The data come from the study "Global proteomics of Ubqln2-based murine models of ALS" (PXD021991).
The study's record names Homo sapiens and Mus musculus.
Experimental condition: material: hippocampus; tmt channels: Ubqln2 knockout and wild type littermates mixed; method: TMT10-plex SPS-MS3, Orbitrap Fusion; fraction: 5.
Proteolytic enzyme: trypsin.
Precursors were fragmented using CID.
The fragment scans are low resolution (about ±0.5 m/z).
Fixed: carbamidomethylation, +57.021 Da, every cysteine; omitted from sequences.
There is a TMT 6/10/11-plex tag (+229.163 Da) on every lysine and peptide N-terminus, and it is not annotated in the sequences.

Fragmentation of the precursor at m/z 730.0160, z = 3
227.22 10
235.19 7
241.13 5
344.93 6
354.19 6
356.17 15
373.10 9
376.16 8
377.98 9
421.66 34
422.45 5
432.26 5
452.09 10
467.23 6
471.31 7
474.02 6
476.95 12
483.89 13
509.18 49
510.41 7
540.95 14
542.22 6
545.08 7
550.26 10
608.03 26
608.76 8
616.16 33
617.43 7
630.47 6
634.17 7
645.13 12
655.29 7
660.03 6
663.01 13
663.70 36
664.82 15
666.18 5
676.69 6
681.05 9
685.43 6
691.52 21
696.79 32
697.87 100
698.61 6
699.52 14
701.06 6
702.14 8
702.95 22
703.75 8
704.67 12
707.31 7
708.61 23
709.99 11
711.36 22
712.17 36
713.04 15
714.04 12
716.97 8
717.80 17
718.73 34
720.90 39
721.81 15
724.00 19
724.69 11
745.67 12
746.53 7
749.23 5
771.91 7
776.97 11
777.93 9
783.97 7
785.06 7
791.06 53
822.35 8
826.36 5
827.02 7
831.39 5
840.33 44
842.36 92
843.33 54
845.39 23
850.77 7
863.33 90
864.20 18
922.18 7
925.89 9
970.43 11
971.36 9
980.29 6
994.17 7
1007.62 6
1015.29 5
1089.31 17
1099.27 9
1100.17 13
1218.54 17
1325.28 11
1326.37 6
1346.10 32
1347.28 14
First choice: N[+0.9840]SIASCPEEQPHVGNYR (prob. 99%)
Mods: deamidation on N1
Elemental formula: C89[13C]4H143N26[15N]O32S
Order not shown by the fragments: S2-I3, S5-C6, P7-E8
Fragment ions:
842.36	y7
863.33	b6
843.33	y7 13C
791.06	b12++
509.18	y4
840.33	b13++
663.70	y11++
421.66	y7++
616.16	b4
608.03	y5
845.39	b6-H2O
724.00	parent-H2O+++
864.20	b6 13C
1218.54	b9
1089.31	b8
970.43	y8
452.09	y3
550.26	y9++
925.89	b15++
373.10	y6++
1099.27	y9
822.35	y14++
344.93	b1
1007.62	b16++